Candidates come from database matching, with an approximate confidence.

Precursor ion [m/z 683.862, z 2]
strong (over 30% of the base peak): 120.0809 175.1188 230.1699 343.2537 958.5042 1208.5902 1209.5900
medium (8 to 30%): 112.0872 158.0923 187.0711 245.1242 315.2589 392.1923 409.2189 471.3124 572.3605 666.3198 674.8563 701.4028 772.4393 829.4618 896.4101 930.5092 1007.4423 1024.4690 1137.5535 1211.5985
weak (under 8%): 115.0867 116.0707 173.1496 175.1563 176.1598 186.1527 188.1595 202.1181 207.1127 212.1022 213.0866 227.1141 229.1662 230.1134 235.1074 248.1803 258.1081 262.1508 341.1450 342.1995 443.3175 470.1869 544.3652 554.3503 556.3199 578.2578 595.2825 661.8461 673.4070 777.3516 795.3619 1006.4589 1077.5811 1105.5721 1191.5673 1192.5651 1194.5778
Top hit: (+229.16)-LQTEAGEFSR
Assignment confidence: firm, 99%
Calculated mass: 1365.7091 Da; Explained intensity: 76%; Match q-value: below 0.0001; Order not fixed by the main ion series: none
Fragment ions: y1 +R at 175.1188, y2 +S at 262.1508, y3 +F at 409.2189, y5 +GE at 595.2825, y6 +A at 666.3198, y7 +E at 795.3619, y8 +T at 896.4101, y9 +Q at 1024.4690, b1 +(+229.16)-L at 343.2537, b2 +Q at 471.3124, b3 +T at 572.3605, b4 +E at 701.4028, b5 +A at 772.4393, b6 +G at 829.4618, b7 +E at 958.5042, b8 +F at 1105.5721, y1-NH3 at 158.0923, y2-NH3 at 245.1242, y3-NH3 at 392.1923, y5-NH3 at 578.2578, y7-H2O at 777.3516, y9-H2O at 1006.4589, y9-NH3 at 1007.4423, b3-H2O at 554.3503, a1 at 315.2589, a2 at 443.3175, a3 at 544.3652, a4 at 673.4070, a7 at 930.5092, a8 at 1077.5811, parent-H2O²⁺ at 674.8563, internal GE at 187.0711, internal QT-CO at 202.1181, internal FS-CO at 207.1127, internal QT-H2O at 212.1022, internal QT at 230.1134, internal FS at 235.1074, internal EAG at 258.1081, imm(R-NH3) at 112.0872, imm(F) at 120.0809, whole tag at 230.1699

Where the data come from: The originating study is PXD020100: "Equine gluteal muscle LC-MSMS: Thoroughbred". The sample is from Equus caballus. Sample conditions: strain: Thoroughbred; material: gluteus medius muscle; mixed groups: 5 RER-susceptible and 5 control horses in one TMT11 multiplex. Digestion protease: trypsin. Acquisition was done on Q Exactive HF.